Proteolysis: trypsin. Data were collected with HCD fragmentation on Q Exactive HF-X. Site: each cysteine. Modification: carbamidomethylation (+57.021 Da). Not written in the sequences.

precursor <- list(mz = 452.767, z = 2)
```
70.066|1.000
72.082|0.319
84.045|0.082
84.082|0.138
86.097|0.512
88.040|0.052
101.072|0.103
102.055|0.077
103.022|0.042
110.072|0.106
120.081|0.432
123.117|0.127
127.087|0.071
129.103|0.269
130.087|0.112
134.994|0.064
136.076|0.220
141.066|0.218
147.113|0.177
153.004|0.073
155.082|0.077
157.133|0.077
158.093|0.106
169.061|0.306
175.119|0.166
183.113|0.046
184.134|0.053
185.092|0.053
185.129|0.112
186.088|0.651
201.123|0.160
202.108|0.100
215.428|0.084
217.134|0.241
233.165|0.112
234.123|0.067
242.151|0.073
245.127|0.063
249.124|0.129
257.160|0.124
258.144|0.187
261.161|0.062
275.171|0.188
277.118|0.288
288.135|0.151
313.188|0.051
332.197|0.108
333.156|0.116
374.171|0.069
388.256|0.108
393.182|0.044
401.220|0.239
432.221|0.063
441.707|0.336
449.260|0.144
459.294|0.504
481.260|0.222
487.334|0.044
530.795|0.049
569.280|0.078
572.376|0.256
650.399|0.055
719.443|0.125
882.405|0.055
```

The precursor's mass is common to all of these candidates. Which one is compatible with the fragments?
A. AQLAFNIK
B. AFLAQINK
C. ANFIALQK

Answer: C, ANFIALQK. The counts of b and y ions that match are 3 for A, 2 for B and 8 for C.

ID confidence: 0.99
Ion assignments:
| m/z | ion |
|---|---|
| 84.045 | Imm-Q-NH3 |
| 84.082 | Imm-K-NH3 |
| 86.097 | Imm-L/I |
| 101.072 | Imm-Q |
| 120.081 | Imm-F |
| 129.103 | y1-H2O |
| 130.087 | y1-NH3 |
| 147.113 | y1 |
| 158.093 | a2 |
| 169.061 | b2-NH3 |
| 186.088 | b2 |
| 257.160 | y2-H2O |
| 258.144 | y2-NH3 |
| 275.171 | y2 |
| 313.188 | internal-ALQ |
| 332.197 | internal-FIA |
| 333.156 | b3 |
| 388.256 | y3 |
| 459.294 | y4 |
| 572.376 | y5 |
| 719.443 | y6 |